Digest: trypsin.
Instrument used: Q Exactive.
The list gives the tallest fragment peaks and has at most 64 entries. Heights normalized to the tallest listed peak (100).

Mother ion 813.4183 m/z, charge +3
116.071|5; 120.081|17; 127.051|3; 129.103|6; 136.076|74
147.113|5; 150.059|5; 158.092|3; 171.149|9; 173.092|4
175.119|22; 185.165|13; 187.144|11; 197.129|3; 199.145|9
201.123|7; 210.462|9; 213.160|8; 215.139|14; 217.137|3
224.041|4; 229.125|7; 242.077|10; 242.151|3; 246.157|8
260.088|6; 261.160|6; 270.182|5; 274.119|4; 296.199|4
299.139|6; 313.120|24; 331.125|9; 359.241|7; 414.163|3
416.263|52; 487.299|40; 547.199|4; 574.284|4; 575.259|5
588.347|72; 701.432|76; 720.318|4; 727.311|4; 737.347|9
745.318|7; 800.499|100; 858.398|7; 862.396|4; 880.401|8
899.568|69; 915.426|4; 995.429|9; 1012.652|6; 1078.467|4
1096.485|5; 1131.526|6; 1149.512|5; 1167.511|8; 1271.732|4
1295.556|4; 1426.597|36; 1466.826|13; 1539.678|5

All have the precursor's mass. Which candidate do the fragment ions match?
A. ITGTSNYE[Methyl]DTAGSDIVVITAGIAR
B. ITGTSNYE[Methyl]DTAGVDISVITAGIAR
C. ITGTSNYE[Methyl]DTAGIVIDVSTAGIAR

Option A. b and y ions with a match: 20 for A, 16 for B and 14 for C.

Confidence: probable, 90%
Marked peaks: imm(Y) 136.076, y(1)-NH3 158.092, VV-CO internal 171.149, TA internal 173.092, y(1) 175.119, IV-CO internal 185.165, a(2) 187.144, b(2)-H2O 197.129, VV internal 199.145, IV internal 213.160, b(2) 215.139, GSD-H2O internal 242.077, AGI internal 242.151, y(2) 246.157, GSD internal 260.088, AGSD internal 331.125, y(3) 359.241, y(4) 416.263, y(5) 487.299, b(6) 574.284, y(6) 588.347, y(7) 701.432, b(7)-NH3 720.318, b(7) 737.347, y(8) 800.499, b(8)-H2O 862.396, b(8) 880.401, y(9) 899.568, b(9) 995.429, y(10) 1012.652, b(10)-H2O 1078.467, b(10) 1096.485, b(11)-H2O 1149.512, b(11) 1167.511, y(13) 1271.732, b(14) 1426.597, b(15) 1539.678